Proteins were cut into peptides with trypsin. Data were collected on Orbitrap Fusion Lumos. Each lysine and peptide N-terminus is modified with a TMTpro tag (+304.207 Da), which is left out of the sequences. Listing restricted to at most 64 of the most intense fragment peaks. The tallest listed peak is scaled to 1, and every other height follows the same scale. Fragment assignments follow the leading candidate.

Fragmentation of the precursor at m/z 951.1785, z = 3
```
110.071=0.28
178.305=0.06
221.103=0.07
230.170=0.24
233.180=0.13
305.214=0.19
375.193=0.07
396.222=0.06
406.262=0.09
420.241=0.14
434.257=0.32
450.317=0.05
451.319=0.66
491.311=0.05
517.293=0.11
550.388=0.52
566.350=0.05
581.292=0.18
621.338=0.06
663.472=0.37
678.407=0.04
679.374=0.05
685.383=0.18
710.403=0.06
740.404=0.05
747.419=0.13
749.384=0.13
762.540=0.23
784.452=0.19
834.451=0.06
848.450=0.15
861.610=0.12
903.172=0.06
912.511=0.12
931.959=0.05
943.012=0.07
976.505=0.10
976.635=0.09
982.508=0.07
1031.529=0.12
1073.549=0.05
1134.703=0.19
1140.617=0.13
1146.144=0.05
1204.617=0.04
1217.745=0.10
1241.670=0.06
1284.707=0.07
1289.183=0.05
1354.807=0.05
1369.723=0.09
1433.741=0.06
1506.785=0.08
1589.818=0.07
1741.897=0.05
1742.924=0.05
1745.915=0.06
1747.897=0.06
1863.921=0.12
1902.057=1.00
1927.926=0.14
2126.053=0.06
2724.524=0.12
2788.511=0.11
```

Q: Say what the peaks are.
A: [(451.319, "y(1) +K"), (550.388, "y(2) +V"), (663.472, "y(3) +I"), (762.540, "y(4) +V"), (861.610, "y(5) +V"), (976.635, "y(6) +D"), (1134.703, "y(8) +GT"), (434.257, "b(1) +E"), (581.292, "b(2) +M[Oxidation]"), (749.384, "b(4) +PA"), (848.450, "b(5) +V"), (976.505, "b(6) +Q"), (1204.617, "b(8) +LD"), (1217.745, "y(9)-CH4SO"), (1354.807, "y(10)-CH4SO"), (1745.915, "y(13)-NH3"), (517.293, "b(2)-CH4SO"), (685.383, "b(4)-CH4SO"), (784.452, "b(5)-CH4SO"), (912.511, "b(6)-CH4SO"), (1140.617, "b(8)-CH4SO"), (1241.670, "b(9)-CH4SO"), (1369.723, "b(10)-CH4SO"), (1506.785, "b(11)-CH4SO"), (406.262, "a(1)"), (396.222, "int(PAVQ)"), (110.071, "immonium H"), (305.214, "tag ion")]

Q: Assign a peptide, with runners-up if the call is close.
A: EM[Oxidation]PAVQLDTQHM[Oxidation]GTDVVIVK
Match probability: 99%

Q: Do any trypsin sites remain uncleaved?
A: None.

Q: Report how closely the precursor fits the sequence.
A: Referenced to the computed m/z of 951.1778, the error is +0.7 ppm.

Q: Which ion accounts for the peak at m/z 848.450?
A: It is b(5) at m/z 848.450: the first 5 residues (EMPAV), charge 1+.